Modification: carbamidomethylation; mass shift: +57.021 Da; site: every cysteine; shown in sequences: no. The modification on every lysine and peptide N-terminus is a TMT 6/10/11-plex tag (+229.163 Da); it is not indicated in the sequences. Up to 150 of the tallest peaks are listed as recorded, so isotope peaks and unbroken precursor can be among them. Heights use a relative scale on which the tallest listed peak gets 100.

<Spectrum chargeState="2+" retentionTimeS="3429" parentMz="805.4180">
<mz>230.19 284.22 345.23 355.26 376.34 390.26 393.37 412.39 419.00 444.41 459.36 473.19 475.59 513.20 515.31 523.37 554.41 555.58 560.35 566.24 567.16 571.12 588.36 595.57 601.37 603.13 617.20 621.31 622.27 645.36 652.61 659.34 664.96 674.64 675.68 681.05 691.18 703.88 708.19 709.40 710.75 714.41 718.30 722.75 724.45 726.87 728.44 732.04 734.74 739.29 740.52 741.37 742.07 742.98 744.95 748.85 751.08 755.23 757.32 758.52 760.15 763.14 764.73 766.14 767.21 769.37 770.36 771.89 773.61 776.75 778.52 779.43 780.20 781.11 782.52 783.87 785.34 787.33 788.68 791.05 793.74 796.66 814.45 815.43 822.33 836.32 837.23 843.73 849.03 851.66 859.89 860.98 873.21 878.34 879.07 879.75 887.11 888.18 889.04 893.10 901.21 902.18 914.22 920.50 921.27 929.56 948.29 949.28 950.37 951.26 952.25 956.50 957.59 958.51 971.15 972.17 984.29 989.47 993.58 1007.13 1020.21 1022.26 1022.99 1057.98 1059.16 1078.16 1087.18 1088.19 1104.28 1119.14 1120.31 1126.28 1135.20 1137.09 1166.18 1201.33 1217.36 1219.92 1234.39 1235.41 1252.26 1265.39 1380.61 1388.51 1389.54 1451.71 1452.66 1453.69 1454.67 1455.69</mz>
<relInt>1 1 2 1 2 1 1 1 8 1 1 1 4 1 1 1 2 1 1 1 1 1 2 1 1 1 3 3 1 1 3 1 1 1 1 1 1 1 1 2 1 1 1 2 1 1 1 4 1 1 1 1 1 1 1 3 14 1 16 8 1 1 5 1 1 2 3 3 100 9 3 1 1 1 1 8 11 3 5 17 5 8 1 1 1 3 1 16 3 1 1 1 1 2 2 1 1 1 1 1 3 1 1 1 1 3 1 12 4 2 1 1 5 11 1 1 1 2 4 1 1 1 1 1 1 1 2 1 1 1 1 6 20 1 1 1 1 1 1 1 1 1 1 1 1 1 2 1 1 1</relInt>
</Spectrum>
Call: DNEAEIWM(ox)K
Reliability: very likely
Formula: C65[13C]8H114N14[15N]2O22S; Theoretical neutral mass: 1608.8223 Da; Intensity explained: 3%; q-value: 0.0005; Protein: Protein O-mannosyl-transferase TMTC3 (TMTC3, Q6ZXV5); Taxon: Homo sapiens; Observed mass: 1608.821 Da
Annotated peaks:
ion	m/z
b3+	588.36
b5-H2O+	770.36
parent-H2O++	796.66

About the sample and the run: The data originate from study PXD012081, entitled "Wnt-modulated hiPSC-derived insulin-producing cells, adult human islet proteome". Origin (species): Homo sapiens. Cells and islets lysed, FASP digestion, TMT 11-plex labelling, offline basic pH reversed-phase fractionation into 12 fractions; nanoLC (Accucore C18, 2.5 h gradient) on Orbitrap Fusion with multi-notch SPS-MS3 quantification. Conditions of this sample: run type: fraction series; material: hiPSC-derived pancreatic endocrine cells and adult pancreatic islets (mixed in TMT pool); extract: basic pH reversed-phase peptide fraction. Proteolytic enzyme: trypsin. Data were collected with CID fragmentation on Orbitrap Fusion. Fragments were measured at unit resolution, so match them within 0.5 m/z.